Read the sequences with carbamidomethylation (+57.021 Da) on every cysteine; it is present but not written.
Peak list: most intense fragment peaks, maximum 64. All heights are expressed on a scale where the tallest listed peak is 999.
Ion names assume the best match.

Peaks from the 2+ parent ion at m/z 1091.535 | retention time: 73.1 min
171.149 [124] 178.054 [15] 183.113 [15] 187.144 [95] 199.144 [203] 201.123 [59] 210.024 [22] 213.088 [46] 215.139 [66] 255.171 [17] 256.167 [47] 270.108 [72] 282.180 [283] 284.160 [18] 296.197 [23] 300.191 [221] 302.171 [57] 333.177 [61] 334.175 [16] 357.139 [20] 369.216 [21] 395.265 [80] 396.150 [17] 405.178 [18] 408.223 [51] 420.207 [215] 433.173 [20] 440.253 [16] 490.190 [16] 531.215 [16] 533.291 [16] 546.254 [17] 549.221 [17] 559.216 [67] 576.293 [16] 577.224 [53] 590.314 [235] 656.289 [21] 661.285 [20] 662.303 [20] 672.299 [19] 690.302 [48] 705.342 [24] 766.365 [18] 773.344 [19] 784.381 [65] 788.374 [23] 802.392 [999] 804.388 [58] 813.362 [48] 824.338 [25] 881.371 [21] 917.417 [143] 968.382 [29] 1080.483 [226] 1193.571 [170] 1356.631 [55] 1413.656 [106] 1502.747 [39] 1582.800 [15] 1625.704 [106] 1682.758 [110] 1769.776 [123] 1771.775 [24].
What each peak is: 333.177 is y3 +GEK, 420.207 is y4 +S, 533.291 is y5 +I, 590.314 is y6 +G, 705.342 is y7 +N(deam), 802.392 is y8 +P, 917.417 is y9 +D, 1080.483 is y10 +Y, 1193.571 is y11 +I, 1356.631 is y12 +Y, 1413.656 is y13 +G, 813.362 is y15^2+ +PD, 1682.758 is y16 +G, 1769.776 is y17 +S, 199.144 is b2 +VV, 300.191 is b3 +T, 784.381 is y8-H2O, 282.180 is b3-H2O, 395.265 is b4-H2O, 171.149 is a2, 183.113 is internal VT-H2O, 187.144 is internal TI-CO, 201.123 is internal VT, 213.088 is internal PD, 215.139 is internal TI, 270.108 is internal GPD, 284.160 is internal TIS-H2O, 302.171 is internal TIS, 334.175 is internal GYI, 357.139 is internal SGPD, 433.173 is internal PDGY, 546.254 is internal PDGYI
First choice: VVTISGPDGYIYDPN(deam)GISGEK
ID confidence: secure
PTMs: deamidation on N15
Chemical formula: C97H148N22O35
Theoretical neutral mass: 2181.0477 Da
Matched intensity: 81%
Stretches of unproven order: P7-D8, G19-K21

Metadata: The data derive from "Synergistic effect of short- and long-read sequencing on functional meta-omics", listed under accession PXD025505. Sample conditions: organism: human gut metagenome; material: feces; clinical group: healthy; extract: protein fraction from sequential DNA/RNA/protein extraction, in-gel tryptic digest. Digestion protease: trypsin. Acquisition instrument: Q Exactive HF.